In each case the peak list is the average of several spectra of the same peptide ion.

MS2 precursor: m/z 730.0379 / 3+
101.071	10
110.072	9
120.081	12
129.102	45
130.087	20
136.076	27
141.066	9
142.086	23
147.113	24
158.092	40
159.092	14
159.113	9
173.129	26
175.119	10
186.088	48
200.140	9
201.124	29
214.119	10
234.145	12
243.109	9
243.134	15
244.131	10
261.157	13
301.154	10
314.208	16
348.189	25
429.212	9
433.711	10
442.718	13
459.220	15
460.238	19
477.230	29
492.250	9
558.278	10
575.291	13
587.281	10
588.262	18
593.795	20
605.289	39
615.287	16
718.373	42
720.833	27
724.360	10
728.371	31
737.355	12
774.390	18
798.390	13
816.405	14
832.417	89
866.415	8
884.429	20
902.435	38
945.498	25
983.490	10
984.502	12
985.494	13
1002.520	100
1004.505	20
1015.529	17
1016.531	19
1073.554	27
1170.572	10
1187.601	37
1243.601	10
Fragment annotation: y9 = 1002.520 | y7 = 832.417 | b2 = 186.088 | y1-18 = 129.102 | y6 = 718.373 | a2 = 158.092 | y5 = 605.289 | b8 = 902.435 | y11 = 1187.601 | b6 = 728.371 | y4 = 477.230 | internal LS = 201.124 | y10 = 1073.554 | internal LS-28 = 173.129 | y3 = 348.189 | y8 = 945.498 | y1 = 147.113 | y1-17 = 130.087 | b8-18 = 884.429 | b11^2 = 593.795 | y5-17 = 588.262 | b5 = 615.287 | y4-18 = 459.220 | immonium W = 159.092 | y9-17 = 985.494 | y2 = 261.157 | b8-18^2 = 442.718 | internal VN = 214.119 | prec-17^3 = 724.360 | internal SVN = 301.154 | y11-17 = 1170.572 | b10^2 = 558.278 | b9-18 = 983.490 | y5-18 = 587.281 | immonium Q = 101.071 | y2-17 = 244.131 | b12 = 1243.601 | internal NAG = 243.109 | b4 = 429.212 | b9-18^2 = 492.250
Top candidate: NADKWLSSVNAGLNLQESNK
Confidence: 99%
Modifications: none
Calculated mass: 2187.0920 Da
Bonds covered: 16 of 19

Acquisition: The material is from Escherichia coli. MS2 fragmentation method: HCD.